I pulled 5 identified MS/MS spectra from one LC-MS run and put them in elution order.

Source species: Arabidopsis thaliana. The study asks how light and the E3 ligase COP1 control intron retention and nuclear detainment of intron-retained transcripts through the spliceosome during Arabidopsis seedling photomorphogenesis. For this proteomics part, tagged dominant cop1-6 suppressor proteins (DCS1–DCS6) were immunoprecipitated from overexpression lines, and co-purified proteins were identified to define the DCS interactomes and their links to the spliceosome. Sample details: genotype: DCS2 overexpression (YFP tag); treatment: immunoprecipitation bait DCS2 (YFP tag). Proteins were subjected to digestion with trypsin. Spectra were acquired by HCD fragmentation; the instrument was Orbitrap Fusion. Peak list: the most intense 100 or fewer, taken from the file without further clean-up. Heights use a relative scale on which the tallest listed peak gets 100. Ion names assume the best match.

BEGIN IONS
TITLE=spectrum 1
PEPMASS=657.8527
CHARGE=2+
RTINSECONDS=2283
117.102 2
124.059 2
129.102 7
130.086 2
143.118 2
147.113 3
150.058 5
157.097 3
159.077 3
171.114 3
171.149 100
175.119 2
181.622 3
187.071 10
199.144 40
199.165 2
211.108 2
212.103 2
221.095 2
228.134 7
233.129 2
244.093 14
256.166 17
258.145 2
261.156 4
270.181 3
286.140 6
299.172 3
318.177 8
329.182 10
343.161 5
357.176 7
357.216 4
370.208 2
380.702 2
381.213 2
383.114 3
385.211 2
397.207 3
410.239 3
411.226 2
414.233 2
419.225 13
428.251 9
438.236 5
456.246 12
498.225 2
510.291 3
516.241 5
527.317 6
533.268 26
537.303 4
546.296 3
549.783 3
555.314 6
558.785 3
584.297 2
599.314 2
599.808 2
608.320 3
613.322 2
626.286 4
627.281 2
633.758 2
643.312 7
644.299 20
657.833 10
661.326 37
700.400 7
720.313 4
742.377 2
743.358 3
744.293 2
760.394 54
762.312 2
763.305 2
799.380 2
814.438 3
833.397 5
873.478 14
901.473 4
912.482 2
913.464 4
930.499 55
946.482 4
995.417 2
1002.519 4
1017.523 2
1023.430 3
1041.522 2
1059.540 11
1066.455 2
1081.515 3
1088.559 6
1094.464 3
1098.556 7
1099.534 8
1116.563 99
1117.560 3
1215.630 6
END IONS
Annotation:
* 147.113 = y1 +K
* 261.156 = y2 +N
* 318.177 = y3 +G
* 419.225 = y4 +T
* 533.268 = y5 +N
* 661.326 = y6 +Q
* 760.394 = y7 +V
* 380.702 = y7²⁺
* 873.478 = y8 +L
* 930.499 = y9 +G
* 1059.540 = y10 +E
* 1116.563 = y11 +G
* 558.785 = y11²⁺
* 1215.630 = y12 +V
* 608.320 = y12²⁺
* 199.144 = b2 +VV
* 256.166 = b3 +G
* 385.211 = b4 +E
* 555.314 = b6 +GL
* 129.102 = y1-H2O
* 130.086 = y1-NH3
* 516.241 = y5-NH3
* 643.312 = y6-H2O
* 644.299 = y6-NH3
* 742.377 = y7-H2O
* 912.482 = y9-H2O
* 1041.522 = y10-H2O
* 1098.556 = y11-H2O
* 1099.534 = y11-NH3
* 549.783 = y11-H2O²⁺
* 599.314 = y12-H2O²⁺
* 599.808 = y12-NH3²⁺
* 537.303 = b6-H2O
* 171.149 = a2
* 357.216 = a4
* 527.317 = a6
* 143.118 = internal GL-CO
* 157.097 = internal VG
* 159.077 = internal TG
* 171.114 = internal GL
* 187.071 = internal GE
* 228.134 = internal VQ
* 244.093 = internal GEG
* 270.181 = internal GLV
* 286.140 = internal VGE
* 343.161 = internal VGEG
* 357.176 = internal GEGL
* 1117.560 = y11 M+1
Best hit: VVGEGLVQNTGNK [secure, 99%]
Precursor error: -2.3 ppm
Share of listed intensity explained: 78%
Cleavages seen: 12 of 12

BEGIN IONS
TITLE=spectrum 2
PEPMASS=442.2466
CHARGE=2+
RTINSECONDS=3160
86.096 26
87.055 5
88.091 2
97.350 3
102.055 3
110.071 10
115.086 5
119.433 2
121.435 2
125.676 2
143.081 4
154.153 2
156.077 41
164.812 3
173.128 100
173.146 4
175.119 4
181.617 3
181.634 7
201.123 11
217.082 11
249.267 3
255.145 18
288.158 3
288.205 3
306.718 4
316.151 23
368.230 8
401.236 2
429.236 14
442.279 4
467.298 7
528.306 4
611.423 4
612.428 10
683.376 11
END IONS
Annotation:
* 156.077 = y1 +H
* 255.145 = y2 +V
* 368.230 = y3 +L
* 467.298 = y4 +V
* 683.376 = y6 +SE
* 201.123 = b2 +SL
* 288.158 = b3 +S
* 173.128 = a2
* 217.082 = internal SE
* 316.151 = internal SEV
* 429.236 = internal LSEV
* 86.096 = immonium L/I
* 102.055 = immonium E
* 110.071 = immonium H
Best hit: SLSEVLVH [secure, 99%]
Precursor error: -2.8 ppm
Share of listed intensity explained: 77%
Cleavages seen: 6 of 7

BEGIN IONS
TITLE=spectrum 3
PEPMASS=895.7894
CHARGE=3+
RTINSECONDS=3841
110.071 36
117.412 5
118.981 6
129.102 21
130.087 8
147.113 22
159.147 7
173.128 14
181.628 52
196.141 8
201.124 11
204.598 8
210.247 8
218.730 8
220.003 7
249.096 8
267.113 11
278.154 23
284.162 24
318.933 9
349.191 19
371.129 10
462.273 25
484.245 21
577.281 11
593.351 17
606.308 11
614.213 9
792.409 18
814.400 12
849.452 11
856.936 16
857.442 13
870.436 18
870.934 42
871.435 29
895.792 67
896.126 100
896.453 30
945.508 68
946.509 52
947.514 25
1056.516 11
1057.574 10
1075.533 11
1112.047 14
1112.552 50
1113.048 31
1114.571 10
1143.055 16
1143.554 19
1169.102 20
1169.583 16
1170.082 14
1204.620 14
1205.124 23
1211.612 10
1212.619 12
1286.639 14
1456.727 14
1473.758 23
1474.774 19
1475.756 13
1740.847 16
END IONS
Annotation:
* 147.113 = y1 +K
* 278.154 = y2 +M
* 349.191 = y3 +A
* 462.273 = y4 +L
* 945.508 = y9
* 1211.612 = y11 +HE
* 606.308 = y11²⁺
* 201.124 = b2 +LS
* 1473.758 = b15
* 870.436 = b17²⁺ +HE
* 1112.047 = b22²⁺
* 129.102 = y1-H2O
* 130.087 = y1-NH3
* 284.162 = b3-H2O
* 1456.727 = b15-NH3
* 173.128 = a2
* 110.071 = immonium H
* 870.934 = b17²⁺ M+1
* 871.435 = b17²⁺ M+2
* 946.509 = y9 M+1
* 947.514 = y9 M+2
* 1112.552 = b22²⁺ M+1
* 1113.048 = b22²⁺ M+2
* 1212.619 = y11 M+1
* 1474.774 = b15 M+1
Best hit: LSTVGATRPTETGTTHEPTGLDLAMK picked at isotope +1 [probable, 90%]
Share of listed intensity explained: 48%
Cleavages seen: 7 of 25

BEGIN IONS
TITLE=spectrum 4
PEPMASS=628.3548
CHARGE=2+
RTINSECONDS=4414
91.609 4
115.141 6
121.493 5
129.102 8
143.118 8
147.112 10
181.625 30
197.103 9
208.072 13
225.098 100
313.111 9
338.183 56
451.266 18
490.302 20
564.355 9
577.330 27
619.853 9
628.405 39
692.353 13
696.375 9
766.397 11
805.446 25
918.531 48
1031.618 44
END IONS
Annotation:
* 147.112 = y1 +K
* 490.302 = y4 +PFV
* 577.330 = y5 +S
* 692.353 = y6 +D
* 805.446 = y7 +I
* 918.531 = y8 +L
* 1031.618 = y9 +L
* 225.098 = b2 +SH
* 338.183 = b3 +L
* 451.266 = b4 +L
* 564.355 = b5 +I
* 766.397 = b7 +DS
* 129.102 = y1-H2O
* 197.103 = a2
* 619.853 = p-NH3²⁺
Best hit: SHLLIDSPFVK [secure, 99%]
Precursor error: -1.7 ppm
Share of listed intensity explained: 76%
Cleavages seen: 7 of 10

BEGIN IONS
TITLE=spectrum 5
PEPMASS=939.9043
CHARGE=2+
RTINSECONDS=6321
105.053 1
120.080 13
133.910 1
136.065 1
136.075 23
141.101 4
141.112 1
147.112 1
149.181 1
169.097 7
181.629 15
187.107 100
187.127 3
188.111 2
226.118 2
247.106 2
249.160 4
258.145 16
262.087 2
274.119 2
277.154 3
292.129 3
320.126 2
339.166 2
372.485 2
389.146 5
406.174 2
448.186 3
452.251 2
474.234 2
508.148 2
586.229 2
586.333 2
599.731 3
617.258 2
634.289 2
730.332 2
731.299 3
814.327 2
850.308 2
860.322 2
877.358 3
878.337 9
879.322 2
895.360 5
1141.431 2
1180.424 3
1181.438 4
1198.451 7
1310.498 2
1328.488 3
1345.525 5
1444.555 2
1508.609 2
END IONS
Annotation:
* 187.107 = y2 +PA
* 258.145 = y3 +A
* 292.129 = b2 +QY
* 406.174 = b3 +N
* 634.289 = b5 +LD
* 895.360 = b7 +NM(+15.99)
* 1141.431 = b9 +MD
* 1198.451 = b10 +G
* 1345.525 = b11 +F
* 1508.609 = b12 +Y
* 169.097 = y2-H2O
* 274.119 = b2-H2O
* 389.146 = b3-NH3
* 617.258 = b5-NH3
* 731.299 = b6-NH3
* 877.358 = b7-H2O
* 878.337 = b7-NH3
* 1180.424 = b10-H2O
* 1181.438 = b10-NH3
* 1328.488 = b11-NH3
* 249.160 = internal YI-CO
* 262.087 = internal NM(+15.99)
* 277.154 = internal YI
* 320.126 = internal DGF
* 120.080 = immonium F
* 136.075 = immonium Y
* 188.111 = y2 M+1
Best hit: QYNLDNM(+15.99)MDGFYIAPA [secure, 99%]
Precursor error: -1.3 ppm
Share of listed intensity explained: 78%
Cleavages seen: 10 of 15